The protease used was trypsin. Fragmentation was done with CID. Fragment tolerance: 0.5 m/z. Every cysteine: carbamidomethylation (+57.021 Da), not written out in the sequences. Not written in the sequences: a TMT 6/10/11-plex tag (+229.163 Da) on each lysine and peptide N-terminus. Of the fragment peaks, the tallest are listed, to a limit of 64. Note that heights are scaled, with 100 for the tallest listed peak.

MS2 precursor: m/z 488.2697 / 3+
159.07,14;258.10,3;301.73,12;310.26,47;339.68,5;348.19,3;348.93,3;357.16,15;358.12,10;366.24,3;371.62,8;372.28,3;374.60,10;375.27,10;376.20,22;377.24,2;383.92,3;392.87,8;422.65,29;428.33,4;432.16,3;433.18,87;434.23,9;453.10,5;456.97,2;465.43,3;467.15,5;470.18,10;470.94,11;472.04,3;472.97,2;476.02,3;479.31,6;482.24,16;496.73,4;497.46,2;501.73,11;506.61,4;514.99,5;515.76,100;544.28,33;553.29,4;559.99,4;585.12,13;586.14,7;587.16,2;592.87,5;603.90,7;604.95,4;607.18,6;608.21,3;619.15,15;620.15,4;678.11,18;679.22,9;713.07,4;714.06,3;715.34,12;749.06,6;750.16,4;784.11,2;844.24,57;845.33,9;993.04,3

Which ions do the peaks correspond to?
376.20	y1+
433.18	y2+
619.15	y3+
310.26	y3++
374.60	y4++
715.34	b5+
844.24	b6+
422.65	b6++
515.76	b7++
544.28	b8++
482.24	parent-H2O+++
159.07	imm(W)
377.24	y1+ iso1
434.23	y2+ iso1
620.15	y3+ iso1
845.33	b6+ iso1

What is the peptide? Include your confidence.
* GVEAEEWGK (99%)

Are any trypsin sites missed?
No.

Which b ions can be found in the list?
b5, b6, b7 and b8.